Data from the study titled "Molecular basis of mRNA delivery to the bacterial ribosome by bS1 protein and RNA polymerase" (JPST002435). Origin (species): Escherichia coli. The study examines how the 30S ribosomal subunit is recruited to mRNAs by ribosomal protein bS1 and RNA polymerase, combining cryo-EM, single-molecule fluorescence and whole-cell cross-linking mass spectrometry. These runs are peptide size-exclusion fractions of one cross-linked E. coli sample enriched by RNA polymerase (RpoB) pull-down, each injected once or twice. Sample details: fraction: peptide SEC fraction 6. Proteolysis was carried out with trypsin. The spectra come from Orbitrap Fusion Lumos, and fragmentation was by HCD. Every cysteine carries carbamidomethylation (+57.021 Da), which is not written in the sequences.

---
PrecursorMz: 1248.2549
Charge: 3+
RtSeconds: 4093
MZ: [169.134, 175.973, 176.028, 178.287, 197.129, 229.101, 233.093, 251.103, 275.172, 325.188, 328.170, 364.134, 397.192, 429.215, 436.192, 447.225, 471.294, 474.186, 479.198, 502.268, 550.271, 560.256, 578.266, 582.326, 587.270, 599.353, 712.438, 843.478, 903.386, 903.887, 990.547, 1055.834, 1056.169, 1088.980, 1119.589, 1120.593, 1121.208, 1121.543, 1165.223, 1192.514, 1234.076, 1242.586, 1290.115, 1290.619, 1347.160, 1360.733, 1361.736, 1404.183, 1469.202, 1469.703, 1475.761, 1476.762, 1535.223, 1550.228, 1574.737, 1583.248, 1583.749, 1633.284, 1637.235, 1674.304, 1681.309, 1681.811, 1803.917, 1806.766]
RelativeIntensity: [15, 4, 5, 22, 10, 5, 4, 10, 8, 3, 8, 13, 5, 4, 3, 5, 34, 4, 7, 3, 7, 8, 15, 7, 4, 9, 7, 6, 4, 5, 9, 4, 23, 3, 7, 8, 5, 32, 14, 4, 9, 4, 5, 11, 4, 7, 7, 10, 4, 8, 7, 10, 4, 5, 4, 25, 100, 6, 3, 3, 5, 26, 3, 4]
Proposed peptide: YSMPVPMMNIINGGEHADN[Ammonia-loss]NVDIQEFMIQPVGAK
P(correct): 10%
Other possibilities: YSMPVPMMNIINGGEHADNN[Ammonia-loss]VDIQEFMIQPVGAK (prob. 10%); YSMPVPMMNIIN[Ammonia-loss]GGEHADNNVDIQEFMIQPVGAK (prob. 10%)
The site of the modification is ambiguous.
Measured neutral mass: 3741.743 Da
Fragment ions (first sequence): 275.172 (y3), 471.294 (y5), 599.353 (y6), 712.438 (y7), 843.478 (y8), 990.547 (y9), 1119.589 (y10), 1360.733 (y12), 1475.761 (y13), 1290.115 (y24^2), 1469.202 (y27^2), 1583.248 (y29^2), 1681.309 (y31^2), 1121.208 (y31^3), 251.103 (b2), 479.198 (b4), 578.266 (b5), 582.326 (y6-NH3), 1574.737 (y29-NH3^2), 233.093 (b2-H2O), 364.134 (b3-H2O), 560.256 (b5-H2O), 550.271 (a5), 1242.586 (precursor-NH3^3), 325.188 (int QPV), 328.170 (int MPV), 474.186 (int PMMN), 587.270 (int PMMNI), 1120.593 (y10+i), 1290.619 (y24^2+i), 1361.736 (y12+i), 1469.703 (y27^2+i), 1476.762 (y13+i)